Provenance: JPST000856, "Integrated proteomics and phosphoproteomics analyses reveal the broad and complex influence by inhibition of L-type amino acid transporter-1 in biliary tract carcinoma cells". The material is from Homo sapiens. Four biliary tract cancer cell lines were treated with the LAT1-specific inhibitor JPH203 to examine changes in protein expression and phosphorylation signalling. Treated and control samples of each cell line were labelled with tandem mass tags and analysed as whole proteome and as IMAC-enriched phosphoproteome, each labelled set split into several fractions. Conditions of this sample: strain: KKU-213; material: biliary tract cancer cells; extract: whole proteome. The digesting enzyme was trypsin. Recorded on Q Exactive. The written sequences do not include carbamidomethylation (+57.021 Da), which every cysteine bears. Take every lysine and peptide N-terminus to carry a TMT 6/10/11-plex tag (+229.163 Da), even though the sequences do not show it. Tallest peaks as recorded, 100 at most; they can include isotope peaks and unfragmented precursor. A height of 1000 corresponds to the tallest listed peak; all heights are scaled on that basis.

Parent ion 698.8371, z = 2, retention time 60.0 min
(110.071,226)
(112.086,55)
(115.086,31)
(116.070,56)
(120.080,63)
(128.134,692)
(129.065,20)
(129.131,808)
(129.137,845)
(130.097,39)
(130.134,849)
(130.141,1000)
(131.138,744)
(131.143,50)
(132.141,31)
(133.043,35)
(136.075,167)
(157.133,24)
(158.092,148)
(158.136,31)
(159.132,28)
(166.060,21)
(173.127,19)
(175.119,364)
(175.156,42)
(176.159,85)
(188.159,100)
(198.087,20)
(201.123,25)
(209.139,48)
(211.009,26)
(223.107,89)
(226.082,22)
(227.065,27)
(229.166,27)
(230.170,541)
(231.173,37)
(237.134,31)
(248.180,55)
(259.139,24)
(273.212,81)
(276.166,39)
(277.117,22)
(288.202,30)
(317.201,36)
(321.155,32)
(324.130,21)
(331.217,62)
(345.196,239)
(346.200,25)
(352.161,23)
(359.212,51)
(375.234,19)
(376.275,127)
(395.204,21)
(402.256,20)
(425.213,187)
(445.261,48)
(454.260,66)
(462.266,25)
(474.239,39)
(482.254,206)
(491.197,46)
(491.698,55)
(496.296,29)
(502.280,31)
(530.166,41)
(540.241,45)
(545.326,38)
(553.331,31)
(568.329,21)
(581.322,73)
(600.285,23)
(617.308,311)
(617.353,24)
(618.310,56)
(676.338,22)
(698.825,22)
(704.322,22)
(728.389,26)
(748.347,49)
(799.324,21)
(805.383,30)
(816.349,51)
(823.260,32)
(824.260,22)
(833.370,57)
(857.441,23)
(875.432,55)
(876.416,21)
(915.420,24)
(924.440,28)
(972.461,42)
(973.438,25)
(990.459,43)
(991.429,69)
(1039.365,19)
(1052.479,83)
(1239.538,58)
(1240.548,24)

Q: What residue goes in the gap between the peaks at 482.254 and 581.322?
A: For a gap of 99.068, the match is valine (V), with residue mass 99.068.

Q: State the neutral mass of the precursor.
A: The expression (m/z − 1.00728) × 2 evaluates to 1395.660 Da.

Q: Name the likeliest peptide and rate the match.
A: DHVFEDSYR
How sure: 0.99

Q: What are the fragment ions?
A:
reporter: 130.141
reporter: 130.134
reporter: 129.137
reporter: 129.131
reporter: 131.138
reporter: 128.134
whole tag: 230.170
y1: 175.119
b1: 345.196
H immonium: 110.071
b2: 482.254
y3: 425.213
Y immonium: 136.075
y1-NH3: 158.092
y8: 1052.479
b3: 581.322
a2: 454.260
F immonium: 120.080
R-NH3 immonium: 112.086
y6: 816.349
reporter: 131.143
y4: 540.241
b6: 972.461
whole tag isotope: 231.173
a1: 317.201
y2-NH3: 321.155
a3: 553.331
reporter isotope: 132.141
b4: 728.389
b1 isotope: 346.200
y7: 915.420
b5: 857.441
y6-NH3: 799.324

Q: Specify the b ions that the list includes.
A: b1, b2, b3, b4, b5 and b6.

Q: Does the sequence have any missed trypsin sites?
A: The peptide contains none.